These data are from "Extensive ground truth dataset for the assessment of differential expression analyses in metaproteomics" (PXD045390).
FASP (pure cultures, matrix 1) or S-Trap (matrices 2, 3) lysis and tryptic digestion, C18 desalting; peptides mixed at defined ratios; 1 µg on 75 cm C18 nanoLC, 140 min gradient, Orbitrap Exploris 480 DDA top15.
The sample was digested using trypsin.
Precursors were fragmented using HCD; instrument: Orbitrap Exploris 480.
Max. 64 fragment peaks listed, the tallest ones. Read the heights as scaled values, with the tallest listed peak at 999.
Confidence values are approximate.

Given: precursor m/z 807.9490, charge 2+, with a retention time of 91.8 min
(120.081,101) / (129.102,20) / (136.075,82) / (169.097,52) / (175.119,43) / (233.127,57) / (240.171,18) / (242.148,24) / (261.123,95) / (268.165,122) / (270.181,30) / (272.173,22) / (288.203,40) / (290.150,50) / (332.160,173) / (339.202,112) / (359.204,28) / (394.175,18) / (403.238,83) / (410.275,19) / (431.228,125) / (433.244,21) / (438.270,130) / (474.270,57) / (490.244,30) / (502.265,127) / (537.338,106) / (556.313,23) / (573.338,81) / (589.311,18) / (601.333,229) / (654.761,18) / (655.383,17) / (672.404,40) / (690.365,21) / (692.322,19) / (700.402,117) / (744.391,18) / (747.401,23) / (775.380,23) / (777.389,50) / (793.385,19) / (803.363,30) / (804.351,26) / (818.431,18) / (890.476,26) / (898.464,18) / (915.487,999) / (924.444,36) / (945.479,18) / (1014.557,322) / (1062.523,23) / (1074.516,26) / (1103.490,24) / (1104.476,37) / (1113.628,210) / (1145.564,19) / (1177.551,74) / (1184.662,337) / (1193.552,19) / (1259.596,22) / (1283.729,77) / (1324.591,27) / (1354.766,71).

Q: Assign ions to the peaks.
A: y(1) at 175.119, y(2) at 288.203, y(7) at 747.401, y(8) at 818.431, y(9) at 915.487, y(10) at 1014.557, y(11) at 1113.628, y(12) at 1184.662, y(13) at 1283.729, y(14) at 1354.766, b(2) at 261.123, b(3) at 332.160, b(4) at 431.228, b(5) at 502.265, b(6) at 601.333, b(7) at 700.402, y(9)-NH3 at 898.464, a(2) at 233.127, a(5) at 474.270, a(6) at 573.338, a(7) at 672.404, internal PA at 169.097, internal AVA at 242.148, internal PAV at 268.165, internal VAV at 270.181, internal PAVA at 339.202, internal PAVAV at 438.270, internal PAVAVV at 537.338, immonium Y at 136.075

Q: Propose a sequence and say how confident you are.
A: YPAVAVVPAGSSVEIR - firm, 99%

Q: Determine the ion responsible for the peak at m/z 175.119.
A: The ion at m/z 175.119 is y(1), corresponding to the last residue (R), charge 1+.

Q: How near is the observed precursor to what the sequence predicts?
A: With a calculated m/z of 807.9461, the error comes to +3.6 ppm.

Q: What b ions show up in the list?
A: b2, b3, b4, b5, b6 and b7.